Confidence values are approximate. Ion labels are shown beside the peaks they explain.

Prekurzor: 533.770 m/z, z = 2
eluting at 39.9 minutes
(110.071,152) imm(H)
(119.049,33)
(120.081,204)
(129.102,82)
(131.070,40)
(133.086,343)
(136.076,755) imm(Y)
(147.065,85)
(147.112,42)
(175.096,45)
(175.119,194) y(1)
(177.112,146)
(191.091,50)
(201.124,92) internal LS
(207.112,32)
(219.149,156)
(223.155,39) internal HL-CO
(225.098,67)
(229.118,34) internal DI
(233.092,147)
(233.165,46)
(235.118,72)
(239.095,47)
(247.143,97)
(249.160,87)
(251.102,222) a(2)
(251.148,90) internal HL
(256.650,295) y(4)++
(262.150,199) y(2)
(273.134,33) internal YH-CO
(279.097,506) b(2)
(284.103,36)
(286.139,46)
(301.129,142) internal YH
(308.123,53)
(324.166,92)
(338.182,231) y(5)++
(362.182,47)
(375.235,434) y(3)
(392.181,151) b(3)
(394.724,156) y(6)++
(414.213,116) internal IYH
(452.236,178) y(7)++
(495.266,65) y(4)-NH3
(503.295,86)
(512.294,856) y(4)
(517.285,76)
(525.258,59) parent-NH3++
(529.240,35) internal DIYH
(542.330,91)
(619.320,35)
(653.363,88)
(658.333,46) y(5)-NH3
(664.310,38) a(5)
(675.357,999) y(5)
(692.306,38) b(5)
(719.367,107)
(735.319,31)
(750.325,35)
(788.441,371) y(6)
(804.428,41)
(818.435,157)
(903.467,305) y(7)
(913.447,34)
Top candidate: YDIYHLSR
Confidence: near certain
Chemical formula: C49H71N13O14 | Calculated monoisotopic mass: 1065.5243 Da | Bond coverage: 7 of 7 | Source protein: Killer cell immunoglobulin-like receptor 3DL2 (KIR3DL2, P43630) | Protein's organism: Homo sapiens | Observed mass: 1065.525 Da

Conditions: The sample is from Homo sapiens. Fragmentation: HCD.